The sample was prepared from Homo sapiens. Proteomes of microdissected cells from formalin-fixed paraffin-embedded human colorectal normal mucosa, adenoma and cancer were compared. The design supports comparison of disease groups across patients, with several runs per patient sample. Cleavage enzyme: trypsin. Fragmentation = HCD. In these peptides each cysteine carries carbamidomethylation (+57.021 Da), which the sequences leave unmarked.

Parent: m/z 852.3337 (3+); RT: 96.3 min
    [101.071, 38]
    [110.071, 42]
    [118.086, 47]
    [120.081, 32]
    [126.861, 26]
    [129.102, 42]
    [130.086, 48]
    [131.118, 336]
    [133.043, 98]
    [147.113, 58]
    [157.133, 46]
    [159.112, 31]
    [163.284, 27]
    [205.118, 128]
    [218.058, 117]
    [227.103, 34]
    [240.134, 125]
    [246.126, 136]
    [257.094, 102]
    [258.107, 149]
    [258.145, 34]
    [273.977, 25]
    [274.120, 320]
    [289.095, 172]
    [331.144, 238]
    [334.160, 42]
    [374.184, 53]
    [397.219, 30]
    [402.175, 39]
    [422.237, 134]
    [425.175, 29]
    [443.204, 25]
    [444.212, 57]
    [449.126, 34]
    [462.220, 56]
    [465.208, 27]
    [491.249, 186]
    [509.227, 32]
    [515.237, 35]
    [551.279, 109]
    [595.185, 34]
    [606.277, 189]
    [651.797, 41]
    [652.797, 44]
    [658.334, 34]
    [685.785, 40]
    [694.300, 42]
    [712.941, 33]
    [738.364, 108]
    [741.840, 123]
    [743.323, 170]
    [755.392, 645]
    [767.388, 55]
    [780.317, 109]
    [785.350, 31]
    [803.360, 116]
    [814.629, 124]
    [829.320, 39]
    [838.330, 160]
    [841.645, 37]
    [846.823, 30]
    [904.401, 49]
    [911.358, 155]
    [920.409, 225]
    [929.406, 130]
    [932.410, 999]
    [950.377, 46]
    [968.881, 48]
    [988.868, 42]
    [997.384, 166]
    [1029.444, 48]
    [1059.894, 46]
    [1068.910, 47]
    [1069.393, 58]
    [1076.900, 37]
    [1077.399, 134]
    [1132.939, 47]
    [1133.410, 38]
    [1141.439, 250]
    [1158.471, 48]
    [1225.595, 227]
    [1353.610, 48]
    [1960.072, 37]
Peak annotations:
  147.113 y1 +K
  491.249 y4 +SQE
  246.126 y4²⁺
  606.277 y5 +D
  743.323 y6 +H
  929.406 y7 +W
  465.208 y7²⁺
  1158.471 y9 +ND
  694.300 y11²⁺ +QT
  780.317 y13²⁺ +GD
  911.358 y15²⁺ +FD
  968.881 y16²⁺ +N(+0.98)
  997.384 y17²⁺ +G
  1077.399 y18²⁺ +C
  1141.439 y20²⁺ +GA
  814.629 y21³⁺ +C
  274.120 b2 +LC
  331.144 b3 +G
  402.175 b4 +A
  129.102 y1-H2O
  130.086 y1-NH3
  258.145 y2-H2O
  685.785 y11-NH3²⁺
  829.320 y14-NH3²⁺
  988.868 y17-NH3²⁺
  1068.910 y18-NH3²⁺
  1132.939 y20-NH3²⁺
  374.184 a4
  289.095 int CGA
  449.126 int CGAC
  101.071 imm. Q
  110.071 imm. H
  120.081 imm. F
  133.043 imm. C(cam)
What it could be:
* LCGACGN(+0.98)FDGDQTNDWHDSQEK (0.98)
Modified residues: deamidation on N7 | Elemental formula: C103H147N31O42S2 | Calculated monoisotopic mass: 2553.9761 Da | Precursor error: +1.2 ppm | Intensity explained: 40% | From protein: IgGFc-binding protein (FCGBP, Q9Y6R7) | Protein positions: 5368-5389 | Species: Homo sapiens | Observed mass: 2553.979 Da | Order not fixed by the main ion series: F8-D9, G10-D11, Q12-T13, N14-D15, S19-E21